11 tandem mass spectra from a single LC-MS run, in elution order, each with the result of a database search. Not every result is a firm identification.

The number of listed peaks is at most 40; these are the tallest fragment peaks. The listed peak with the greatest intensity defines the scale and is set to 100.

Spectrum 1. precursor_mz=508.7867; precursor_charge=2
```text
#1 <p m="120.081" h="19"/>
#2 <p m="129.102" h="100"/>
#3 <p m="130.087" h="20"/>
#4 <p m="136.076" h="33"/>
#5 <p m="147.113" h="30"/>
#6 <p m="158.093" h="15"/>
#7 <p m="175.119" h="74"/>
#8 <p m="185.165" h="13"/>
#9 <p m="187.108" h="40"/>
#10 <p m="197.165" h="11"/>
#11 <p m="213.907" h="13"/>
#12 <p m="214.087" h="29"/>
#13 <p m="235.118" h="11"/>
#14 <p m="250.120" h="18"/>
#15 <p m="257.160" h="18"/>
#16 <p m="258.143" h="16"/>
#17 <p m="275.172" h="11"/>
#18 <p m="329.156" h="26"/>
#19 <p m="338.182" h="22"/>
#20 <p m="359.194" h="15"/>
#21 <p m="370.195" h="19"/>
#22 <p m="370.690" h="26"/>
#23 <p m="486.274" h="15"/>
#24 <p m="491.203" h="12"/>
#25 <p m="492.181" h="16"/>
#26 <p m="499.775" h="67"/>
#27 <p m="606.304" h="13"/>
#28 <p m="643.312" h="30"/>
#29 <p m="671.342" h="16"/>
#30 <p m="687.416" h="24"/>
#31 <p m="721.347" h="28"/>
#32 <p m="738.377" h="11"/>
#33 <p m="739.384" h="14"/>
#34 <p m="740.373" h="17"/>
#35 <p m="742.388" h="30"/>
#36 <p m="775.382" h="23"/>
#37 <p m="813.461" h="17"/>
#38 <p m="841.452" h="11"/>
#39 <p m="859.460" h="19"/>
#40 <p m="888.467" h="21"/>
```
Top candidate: RGDAITGAVR via the M+1 peak, 0.90
Fragment assignments: 175.119: y1, 687.416: y7, 859.460: y9, 329.156: b3, 671.342: b7, 742.388: b8, 841.452: b9, 158.093: y1-17, 257.160: y2-17, 486.274: y5-17, 813.461: a9, 499.775: precursor-17^2

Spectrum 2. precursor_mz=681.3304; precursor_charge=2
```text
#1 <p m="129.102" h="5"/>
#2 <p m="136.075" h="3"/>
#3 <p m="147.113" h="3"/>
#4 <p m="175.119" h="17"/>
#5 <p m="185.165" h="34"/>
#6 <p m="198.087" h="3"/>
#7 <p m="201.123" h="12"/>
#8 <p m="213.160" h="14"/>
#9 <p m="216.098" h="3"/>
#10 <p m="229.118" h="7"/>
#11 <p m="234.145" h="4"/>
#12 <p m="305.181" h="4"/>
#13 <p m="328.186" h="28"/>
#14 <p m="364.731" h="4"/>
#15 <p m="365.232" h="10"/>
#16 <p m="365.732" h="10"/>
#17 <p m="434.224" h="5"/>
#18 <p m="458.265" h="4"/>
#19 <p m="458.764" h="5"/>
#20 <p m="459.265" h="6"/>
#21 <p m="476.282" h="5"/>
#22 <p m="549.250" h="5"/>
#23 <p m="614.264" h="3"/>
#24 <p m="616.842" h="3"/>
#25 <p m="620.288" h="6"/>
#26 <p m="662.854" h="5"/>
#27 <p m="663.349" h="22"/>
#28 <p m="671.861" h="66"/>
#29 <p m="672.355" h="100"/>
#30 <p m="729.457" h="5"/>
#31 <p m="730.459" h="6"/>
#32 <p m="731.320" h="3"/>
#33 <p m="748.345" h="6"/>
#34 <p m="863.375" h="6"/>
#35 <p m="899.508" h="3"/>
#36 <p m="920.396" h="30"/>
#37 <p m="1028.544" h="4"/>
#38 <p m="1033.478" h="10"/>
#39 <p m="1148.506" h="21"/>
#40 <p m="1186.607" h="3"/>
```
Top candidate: VLDLGDQADEASK via the M+1 peak, 0.99
Fragment assignments: 147.113: y1, 234.145: y2, 305.181: y3, 434.224: y4, 549.250: y5, 620.288: y6, 748.345: y7, 863.375: y8, 920.396: y9, 1033.478: y10, 1148.506: y11, 213.160: b2, 328.186: b3, 129.102: y1-18, 731.320: y7-17, 185.165: a2

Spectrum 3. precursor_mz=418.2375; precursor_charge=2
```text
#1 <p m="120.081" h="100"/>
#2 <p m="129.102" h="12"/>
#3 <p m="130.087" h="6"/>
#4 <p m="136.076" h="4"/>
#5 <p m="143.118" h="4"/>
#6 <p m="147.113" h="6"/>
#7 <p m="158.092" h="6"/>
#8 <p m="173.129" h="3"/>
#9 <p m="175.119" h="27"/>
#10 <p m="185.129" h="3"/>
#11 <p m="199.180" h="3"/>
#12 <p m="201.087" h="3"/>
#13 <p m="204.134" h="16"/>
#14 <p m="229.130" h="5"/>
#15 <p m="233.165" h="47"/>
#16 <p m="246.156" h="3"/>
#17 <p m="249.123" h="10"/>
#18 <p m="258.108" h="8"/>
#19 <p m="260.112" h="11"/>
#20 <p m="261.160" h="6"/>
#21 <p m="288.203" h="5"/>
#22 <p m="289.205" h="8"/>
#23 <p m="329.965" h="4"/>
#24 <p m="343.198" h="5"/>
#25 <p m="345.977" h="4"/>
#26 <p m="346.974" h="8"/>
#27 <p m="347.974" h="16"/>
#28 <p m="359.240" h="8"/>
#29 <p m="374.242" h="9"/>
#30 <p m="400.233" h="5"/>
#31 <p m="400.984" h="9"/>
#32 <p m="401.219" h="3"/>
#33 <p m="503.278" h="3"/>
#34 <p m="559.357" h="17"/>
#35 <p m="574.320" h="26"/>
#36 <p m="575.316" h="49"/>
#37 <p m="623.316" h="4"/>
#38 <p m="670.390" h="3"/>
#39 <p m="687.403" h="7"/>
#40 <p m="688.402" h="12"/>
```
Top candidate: FISELAR, 0.75
Fragment assignments: 175.119: y1, 246.156: y2, 359.240: y3, 575.316: y5, 688.402: y6, 261.160: b2, 158.092: y1-17, 229.130: y2-17, 670.390: y6-18, 233.165: a2, 185.129: int(LA), 120.081: imm(F)

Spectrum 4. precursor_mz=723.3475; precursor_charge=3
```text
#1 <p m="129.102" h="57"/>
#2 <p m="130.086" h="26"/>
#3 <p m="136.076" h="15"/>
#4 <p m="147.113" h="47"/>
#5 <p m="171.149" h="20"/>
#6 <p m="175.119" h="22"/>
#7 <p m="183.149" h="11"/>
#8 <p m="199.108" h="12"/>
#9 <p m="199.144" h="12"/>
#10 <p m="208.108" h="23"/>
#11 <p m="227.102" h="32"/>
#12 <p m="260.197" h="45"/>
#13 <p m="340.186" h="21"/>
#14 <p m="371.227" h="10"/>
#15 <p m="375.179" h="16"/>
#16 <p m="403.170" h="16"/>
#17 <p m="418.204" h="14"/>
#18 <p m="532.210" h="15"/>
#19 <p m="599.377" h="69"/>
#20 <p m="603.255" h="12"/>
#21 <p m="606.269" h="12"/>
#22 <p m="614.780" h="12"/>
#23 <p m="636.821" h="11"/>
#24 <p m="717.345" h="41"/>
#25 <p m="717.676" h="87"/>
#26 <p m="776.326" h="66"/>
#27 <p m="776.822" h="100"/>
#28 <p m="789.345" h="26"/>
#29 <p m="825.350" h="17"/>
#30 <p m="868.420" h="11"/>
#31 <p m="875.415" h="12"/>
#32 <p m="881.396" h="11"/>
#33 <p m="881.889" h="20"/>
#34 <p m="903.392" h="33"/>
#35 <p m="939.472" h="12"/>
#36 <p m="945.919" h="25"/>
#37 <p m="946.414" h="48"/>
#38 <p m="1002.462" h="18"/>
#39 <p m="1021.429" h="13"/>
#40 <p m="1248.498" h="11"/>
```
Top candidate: APVVDEGSLAPEVNGGQEGADR via the M+1 peak, 0.90
Fragment assignments: 175.119: y1, 418.204: y4, 789.345: y8, 903.392: y9, 1002.462: y10, 614.780: y12^2, 939.472: b10, 606.269: y12-17^2, 717.345: precursor-17^3, 717.676: precursor-17^3 isotope

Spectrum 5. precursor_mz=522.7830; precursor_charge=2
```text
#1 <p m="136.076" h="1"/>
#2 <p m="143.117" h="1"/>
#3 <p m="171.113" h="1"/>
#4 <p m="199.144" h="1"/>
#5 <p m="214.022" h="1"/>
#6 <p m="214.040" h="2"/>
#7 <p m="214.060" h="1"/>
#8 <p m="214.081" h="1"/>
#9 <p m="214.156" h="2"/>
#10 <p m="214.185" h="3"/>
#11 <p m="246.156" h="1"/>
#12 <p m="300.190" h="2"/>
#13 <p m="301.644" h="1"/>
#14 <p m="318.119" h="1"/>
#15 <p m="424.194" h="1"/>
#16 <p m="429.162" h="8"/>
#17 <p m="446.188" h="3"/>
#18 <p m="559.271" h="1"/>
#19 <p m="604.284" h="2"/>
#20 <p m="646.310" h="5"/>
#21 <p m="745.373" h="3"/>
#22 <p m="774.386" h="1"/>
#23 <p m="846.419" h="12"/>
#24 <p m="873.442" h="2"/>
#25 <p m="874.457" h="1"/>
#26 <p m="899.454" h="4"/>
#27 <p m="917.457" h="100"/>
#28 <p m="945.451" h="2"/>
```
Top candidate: VAVGLGWDAR via the M+1 peak, 0.70
Fragment assignments: 246.156: y2, 604.284: y5, 774.386: y7, 171.113: b2, 143.117: a2

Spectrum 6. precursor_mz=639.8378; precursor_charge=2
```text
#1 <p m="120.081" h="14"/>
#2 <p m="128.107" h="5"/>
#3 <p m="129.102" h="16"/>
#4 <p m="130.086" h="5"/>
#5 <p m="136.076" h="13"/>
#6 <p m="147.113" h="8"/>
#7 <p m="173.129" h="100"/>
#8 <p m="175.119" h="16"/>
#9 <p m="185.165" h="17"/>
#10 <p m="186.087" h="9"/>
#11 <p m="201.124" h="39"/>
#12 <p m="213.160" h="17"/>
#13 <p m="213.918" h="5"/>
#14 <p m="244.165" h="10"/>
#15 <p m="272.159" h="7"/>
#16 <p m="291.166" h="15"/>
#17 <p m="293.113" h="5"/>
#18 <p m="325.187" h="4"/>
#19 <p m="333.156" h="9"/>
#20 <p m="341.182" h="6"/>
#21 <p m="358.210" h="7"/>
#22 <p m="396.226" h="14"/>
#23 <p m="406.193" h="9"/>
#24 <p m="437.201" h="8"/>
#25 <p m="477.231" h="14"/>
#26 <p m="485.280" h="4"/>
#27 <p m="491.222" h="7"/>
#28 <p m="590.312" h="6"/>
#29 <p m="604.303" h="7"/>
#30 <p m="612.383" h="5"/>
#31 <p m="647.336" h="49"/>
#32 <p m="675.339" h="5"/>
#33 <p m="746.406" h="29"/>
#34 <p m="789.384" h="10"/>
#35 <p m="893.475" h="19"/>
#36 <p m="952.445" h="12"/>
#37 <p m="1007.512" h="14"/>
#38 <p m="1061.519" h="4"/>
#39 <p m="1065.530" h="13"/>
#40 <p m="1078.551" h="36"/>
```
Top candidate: TVANFVGLADGSK, 0.75
Fragment assignments: 147.113: y1, 291.166: y3, 406.193: y4, 477.231: y5, 590.312: y6, 647.336: y7, 746.406: y8, 893.475: y9, 1007.512: y10, 1078.551: y11, 201.124: b2, 272.159: b3, 129.102: y1-18, 130.086: y1-17, 1061.519: y11-17, 173.129: a2, 244.165: a3, 186.087: int(AN), 333.156: int(ANF), 120.081: imm(F)

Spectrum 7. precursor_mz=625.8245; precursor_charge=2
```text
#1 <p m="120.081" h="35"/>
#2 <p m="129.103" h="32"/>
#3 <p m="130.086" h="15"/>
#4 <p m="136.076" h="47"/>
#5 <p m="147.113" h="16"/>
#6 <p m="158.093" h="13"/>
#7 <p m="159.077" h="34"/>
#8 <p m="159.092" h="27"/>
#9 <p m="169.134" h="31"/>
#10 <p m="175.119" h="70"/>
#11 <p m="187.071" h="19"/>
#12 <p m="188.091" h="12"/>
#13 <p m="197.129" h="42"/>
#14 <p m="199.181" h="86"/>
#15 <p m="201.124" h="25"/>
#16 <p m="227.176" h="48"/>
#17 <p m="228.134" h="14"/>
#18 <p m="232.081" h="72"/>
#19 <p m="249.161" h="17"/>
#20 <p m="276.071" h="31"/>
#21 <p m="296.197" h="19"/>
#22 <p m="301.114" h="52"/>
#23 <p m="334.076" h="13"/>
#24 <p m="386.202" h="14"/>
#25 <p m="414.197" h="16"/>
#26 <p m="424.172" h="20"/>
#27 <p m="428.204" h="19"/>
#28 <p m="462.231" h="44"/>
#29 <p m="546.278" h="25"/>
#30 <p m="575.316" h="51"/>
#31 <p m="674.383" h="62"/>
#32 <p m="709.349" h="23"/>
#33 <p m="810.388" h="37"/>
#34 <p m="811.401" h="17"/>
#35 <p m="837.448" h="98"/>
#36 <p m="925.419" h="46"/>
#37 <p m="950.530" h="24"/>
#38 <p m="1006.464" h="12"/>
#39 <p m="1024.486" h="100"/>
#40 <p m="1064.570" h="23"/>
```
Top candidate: DAGGLYVLGTER, 0.99
Fragment assignments: 175.119: y1, 462.231: y4, 575.316: y5, 674.383: y6, 837.448: y7, 950.530: y8, 1064.570: y10, 187.071: b2, 301.114: b4, 414.197: b5, 158.093: y1-17, 159.077: a2, 386.202: a5, 228.134: int(GGL), 136.076: imm(Y)

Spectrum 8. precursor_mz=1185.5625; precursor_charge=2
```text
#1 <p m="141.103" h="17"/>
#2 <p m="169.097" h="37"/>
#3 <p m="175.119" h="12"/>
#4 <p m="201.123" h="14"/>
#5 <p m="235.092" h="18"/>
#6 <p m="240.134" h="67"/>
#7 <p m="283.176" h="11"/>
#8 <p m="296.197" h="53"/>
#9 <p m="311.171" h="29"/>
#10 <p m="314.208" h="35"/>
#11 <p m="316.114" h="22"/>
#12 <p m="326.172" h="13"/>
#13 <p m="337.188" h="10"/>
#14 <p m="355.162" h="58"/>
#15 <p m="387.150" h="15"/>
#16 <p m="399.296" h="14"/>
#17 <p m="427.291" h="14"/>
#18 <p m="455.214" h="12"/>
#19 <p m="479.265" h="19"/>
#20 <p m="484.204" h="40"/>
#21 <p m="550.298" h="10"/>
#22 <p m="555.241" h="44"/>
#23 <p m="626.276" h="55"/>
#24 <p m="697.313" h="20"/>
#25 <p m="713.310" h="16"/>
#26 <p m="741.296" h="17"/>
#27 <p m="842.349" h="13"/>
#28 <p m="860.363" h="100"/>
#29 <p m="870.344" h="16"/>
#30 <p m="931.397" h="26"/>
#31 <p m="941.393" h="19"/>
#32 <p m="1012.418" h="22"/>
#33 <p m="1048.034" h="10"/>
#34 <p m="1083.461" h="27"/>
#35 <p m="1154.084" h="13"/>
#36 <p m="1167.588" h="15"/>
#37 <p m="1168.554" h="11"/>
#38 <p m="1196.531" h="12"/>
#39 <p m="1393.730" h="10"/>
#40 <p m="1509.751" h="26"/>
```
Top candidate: ISLIPVEEGNDEAAAPAADEAASE via the M+1 peak, 0.90
Fragment assignments: 235.092: y2, 860.363: y9, 931.397: y10, 201.123: b2, 314.208: b3, 427.291: b4, 1167.588: b11, 1509.751: b15, 842.349: y9-18, 296.197: b3-18, 399.296: a4, 240.134: int(AAP), 311.171: int(AAAP), 316.114: int(EEG), 326.172: int(PVE), 355.162: int(PAAD), 387.150: int(DEAA), 455.214: int(PVEE), 484.204: int(PAADE), 555.241: int(PAADEA), 626.276: int(PVEEGN)

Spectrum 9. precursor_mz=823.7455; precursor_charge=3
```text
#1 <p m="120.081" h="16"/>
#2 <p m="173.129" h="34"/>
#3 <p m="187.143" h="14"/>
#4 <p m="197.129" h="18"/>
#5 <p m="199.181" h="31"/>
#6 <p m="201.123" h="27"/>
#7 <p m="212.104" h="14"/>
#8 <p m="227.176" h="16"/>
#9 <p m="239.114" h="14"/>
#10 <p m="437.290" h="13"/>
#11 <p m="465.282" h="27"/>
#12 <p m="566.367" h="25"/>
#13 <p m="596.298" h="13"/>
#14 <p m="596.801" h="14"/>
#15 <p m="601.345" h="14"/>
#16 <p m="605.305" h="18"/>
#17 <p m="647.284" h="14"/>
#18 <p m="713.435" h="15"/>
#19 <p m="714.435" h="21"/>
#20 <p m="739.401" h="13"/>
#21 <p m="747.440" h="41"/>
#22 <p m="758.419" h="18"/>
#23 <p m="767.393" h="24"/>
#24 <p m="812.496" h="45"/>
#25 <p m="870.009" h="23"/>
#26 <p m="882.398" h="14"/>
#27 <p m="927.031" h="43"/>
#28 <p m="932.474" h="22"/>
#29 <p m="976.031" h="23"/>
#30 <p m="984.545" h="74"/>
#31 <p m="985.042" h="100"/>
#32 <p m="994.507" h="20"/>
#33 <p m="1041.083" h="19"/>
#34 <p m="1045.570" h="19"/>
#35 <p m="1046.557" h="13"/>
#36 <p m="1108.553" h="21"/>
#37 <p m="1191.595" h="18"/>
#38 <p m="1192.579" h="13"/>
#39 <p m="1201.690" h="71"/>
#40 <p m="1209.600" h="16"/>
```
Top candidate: GDPVIVQNTAGGVLSGADGLGDWNR via the M+1 peak, 0.20 or LVMMFEGKANESSPKPAGPPPER, 0.10 or GDPVIVQN[+0.9840]TAGGVLSGADGLGDWNR, 0.05
Fragment assignments (best match): 647.284: y5, 1191.595: b13-17

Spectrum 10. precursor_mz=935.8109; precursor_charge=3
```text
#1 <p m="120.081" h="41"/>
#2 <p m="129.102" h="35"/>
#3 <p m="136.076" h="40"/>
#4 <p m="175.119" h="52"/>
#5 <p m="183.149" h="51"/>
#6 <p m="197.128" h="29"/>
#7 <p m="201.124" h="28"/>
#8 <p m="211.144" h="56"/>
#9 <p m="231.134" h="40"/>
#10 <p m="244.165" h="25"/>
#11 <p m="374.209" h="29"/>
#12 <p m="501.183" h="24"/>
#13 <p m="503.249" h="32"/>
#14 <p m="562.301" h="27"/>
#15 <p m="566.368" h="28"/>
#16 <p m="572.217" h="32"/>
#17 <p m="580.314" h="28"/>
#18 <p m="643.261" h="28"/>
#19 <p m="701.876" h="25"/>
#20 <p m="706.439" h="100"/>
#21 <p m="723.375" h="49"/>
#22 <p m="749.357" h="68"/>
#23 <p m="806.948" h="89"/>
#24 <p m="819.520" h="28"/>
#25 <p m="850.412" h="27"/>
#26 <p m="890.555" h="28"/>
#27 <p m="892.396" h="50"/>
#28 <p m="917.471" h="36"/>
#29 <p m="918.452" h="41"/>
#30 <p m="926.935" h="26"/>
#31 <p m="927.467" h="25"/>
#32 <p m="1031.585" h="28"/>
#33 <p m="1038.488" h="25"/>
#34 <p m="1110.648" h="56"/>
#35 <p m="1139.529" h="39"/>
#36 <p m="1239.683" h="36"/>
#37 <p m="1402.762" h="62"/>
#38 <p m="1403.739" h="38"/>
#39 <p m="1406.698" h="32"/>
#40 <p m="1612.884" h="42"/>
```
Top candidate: GGLTTAEALQAIGQSPVATSTTPFNTDR via the M+1 peak, 0.60
Fragment assignments: 175.119: y1, 749.357: y6, 850.412: y7, 1038.488: y9, 1139.529: y10, 1406.698: y13, 120.081: imm(F)

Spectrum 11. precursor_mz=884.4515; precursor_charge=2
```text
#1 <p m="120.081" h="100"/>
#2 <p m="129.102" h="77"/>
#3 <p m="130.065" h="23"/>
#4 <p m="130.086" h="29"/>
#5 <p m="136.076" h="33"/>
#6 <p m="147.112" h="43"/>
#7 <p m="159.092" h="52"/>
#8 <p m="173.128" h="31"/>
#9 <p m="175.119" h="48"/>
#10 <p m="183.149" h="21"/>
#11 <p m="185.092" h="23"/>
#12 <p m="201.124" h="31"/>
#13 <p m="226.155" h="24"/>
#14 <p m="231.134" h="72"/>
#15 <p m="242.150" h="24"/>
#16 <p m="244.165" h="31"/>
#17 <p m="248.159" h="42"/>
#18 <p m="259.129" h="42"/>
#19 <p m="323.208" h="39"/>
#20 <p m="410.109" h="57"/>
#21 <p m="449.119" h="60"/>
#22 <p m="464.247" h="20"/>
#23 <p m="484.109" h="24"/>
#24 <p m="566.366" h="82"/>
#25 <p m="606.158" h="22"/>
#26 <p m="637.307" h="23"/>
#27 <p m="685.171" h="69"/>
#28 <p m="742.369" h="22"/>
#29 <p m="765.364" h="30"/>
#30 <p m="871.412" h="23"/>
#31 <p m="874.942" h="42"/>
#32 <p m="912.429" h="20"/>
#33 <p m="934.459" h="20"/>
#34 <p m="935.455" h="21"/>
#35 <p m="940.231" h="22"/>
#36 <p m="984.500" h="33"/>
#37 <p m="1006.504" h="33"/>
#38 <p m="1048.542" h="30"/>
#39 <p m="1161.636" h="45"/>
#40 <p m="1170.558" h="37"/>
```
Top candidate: ELDRLDEIWTTFTK via the M+1 peak, 0.90
Fragment assignments: 147.112: y1, 248.159: y2, 742.369: b6, 871.412: b7, 984.500: b8, 129.102: y1-18, 130.086: y1-17, 231.134: y2-17, 874.942: precursor-18^2, 120.081: imm(F), 159.092: imm(W)

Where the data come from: Proteolysis was carried out with trypsin. Fragment spectra were generated by HCD and measured on Q Exactive HF.